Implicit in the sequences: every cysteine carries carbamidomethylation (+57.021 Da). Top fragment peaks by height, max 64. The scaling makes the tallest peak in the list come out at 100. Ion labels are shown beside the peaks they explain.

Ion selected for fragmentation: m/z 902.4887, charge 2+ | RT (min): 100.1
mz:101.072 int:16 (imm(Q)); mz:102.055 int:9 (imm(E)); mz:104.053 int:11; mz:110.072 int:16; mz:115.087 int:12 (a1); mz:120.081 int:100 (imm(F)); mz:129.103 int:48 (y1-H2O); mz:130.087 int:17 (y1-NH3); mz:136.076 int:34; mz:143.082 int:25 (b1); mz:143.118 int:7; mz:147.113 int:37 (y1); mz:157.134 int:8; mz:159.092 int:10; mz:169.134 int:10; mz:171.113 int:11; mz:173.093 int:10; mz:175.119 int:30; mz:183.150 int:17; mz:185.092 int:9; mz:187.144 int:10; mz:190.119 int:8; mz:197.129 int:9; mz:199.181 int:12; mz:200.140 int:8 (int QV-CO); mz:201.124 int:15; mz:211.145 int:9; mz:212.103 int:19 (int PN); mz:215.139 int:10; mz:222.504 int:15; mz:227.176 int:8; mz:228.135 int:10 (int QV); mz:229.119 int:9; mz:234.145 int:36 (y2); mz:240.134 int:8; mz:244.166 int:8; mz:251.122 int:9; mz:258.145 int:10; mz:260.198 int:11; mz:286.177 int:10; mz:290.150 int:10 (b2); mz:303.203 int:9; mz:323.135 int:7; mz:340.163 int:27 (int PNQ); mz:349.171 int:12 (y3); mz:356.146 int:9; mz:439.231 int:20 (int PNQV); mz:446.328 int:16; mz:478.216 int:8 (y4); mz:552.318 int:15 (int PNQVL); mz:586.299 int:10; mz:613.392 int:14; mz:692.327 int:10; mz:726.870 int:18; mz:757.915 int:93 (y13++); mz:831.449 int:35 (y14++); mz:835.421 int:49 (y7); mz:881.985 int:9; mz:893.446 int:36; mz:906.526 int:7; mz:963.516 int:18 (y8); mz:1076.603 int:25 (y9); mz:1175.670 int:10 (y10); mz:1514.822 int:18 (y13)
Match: [Carbamyl]-VFPNQVLKPFLEDSK (99%)
PTMs: carbamylation on the N-terminus
Calculated mass: 1802.9567 Da
Precursor error: +3.4 ppm
Backbone bonds with an ion: 10 of 14
Protein: Large ribosomal subunit protein uL10m (MRPL10, Q7Z7H8)
Protein positions: 125-139
Organism: Homo sapiens

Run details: Organism of origin: Homo sapiens. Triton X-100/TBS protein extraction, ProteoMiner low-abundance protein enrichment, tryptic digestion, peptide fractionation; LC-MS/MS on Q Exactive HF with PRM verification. Sample details: material: bladder tissue; method: LC-MS/MS, Q Exactive HF. The digest was prepared with trypsin. Fragmentation was done with HCD.